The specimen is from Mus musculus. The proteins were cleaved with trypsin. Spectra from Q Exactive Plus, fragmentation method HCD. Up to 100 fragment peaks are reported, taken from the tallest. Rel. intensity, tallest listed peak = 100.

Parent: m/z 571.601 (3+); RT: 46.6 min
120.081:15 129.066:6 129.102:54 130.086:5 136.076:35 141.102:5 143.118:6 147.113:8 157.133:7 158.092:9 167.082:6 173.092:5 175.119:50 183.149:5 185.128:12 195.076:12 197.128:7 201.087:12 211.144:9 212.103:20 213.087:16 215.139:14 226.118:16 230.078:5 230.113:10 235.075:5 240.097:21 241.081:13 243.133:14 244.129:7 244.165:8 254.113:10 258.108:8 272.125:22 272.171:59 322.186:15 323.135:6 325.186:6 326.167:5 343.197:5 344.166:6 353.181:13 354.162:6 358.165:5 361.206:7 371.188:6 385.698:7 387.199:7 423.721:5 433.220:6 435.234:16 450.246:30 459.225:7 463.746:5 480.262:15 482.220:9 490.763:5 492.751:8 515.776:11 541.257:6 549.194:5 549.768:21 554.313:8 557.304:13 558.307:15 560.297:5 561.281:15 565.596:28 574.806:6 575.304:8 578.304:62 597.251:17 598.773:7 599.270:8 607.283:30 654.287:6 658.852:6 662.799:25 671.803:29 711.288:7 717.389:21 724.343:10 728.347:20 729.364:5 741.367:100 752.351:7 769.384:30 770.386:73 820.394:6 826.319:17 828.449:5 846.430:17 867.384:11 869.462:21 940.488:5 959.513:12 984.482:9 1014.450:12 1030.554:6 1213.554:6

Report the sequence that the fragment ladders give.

The precursor's neutral mass is 1711.781 Da, given m/z 571.601 and charge 3+.

We read the y series from the C-terminus, starting from water plus a proton (19.018):
y1 175.119: +156.101 = R
y2 322.186: +147.067 = F
y3 450.246: +128.060 = Q
y4 578.304: +128.058 = Q
y5 741.367: +163.063 = Y
y6 869.462: +128.095 = K
y7 984.482: +115.020 = D
y9 1213.554: +229.072 = perhaps D + N (order unknown)
Mass difference, last y ion to MH+: 499.23 = residues not identified by this step

From a start of one proton (1.007), the b ions read from the N-terminal end:
b2 258.108: +257.101 = perhaps A + W, or C(+57.02) + P, or E + Q (order unknown)
b3 371.188: +113.080 = L/I

b 371.188 plus y 1213.554 differs from the neutral mass plus two protons by 129.05 = E

Putting the steps together: [gap 257.101]LE[gap 229.072]DKYQQFR. This is not a full sequence. L is written for L/I.

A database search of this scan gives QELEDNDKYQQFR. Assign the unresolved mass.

257.101 Da is QE, whose residues add up to 257.101.
229.072 Da is DN, whose residues add up to 229.070.
The whole peptide comes to 1711.780 Da, against 1711.781 measured.

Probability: 0.99
Fragment assignments:
- y(1), 175.119
- y(2), 322.186
- y(3), 450.246
- y(4), 578.304
- y(5), 741.367
- y(6), 869.462
- y(6)^2, 435.234
- y(7), 984.482
- y(7)^2, 492.751
- y(8)^2, 549.768
- y(9), 1213.554
- y(9)^2, 607.283
- y(10)^2, 671.803
- y(11)^2, 728.347
- b(2), 258.108
- b(3), 371.188
- y(1)-NH3, 158.092
- y(3)-NH3, 433.220
- y(4)-H2O, 560.297
- y(4)-NH3, 561.281
- y(5)-NH3, 724.343
- y(8)-NH3^2, 541.257
- y(9)-NH3^2, 598.773
- y(10)-H2O^2, 662.799
- b(2)-H2O, 240.097
- b(2)-NH3, 241.081
- b(3)-H2O, 353.181
- b(3)-NH3, 354.162
- b(4)-H2O, 482.220
- b(5)-H2O, 597.251
- b(6)-H2O, 711.288
- b(7)-H2O, 826.319
- a(2), 230.113
- a(3), 343.197
- parent-H2O^3, 565.596
- internal EL-CO, 215.139
- internal DN, 230.078
- internal EL, 243.133
- internal DK, 244.129
- immonium F, 120.081
- immonium Y, 136.076
- y(9)-NH3^2+i, 599.270